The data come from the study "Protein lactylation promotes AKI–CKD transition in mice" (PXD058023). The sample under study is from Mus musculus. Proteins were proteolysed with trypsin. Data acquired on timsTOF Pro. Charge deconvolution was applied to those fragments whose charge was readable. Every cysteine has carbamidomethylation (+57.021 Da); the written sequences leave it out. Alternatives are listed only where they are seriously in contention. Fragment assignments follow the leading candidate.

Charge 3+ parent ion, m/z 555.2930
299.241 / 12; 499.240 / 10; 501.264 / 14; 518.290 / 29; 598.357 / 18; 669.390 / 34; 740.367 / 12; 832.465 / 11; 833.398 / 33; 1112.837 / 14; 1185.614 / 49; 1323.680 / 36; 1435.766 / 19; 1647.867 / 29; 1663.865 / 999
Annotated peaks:
| m/z | ion |
|---|---|
| 501.264 | y7(2+) |
| 1185.614 | y9 +PS |
| 1435.766 | y11 +LH |
| 1663.865 | precursor |
Ranked matches:
#1 DLLHPSPEEEK(+86.04)RK | 0.30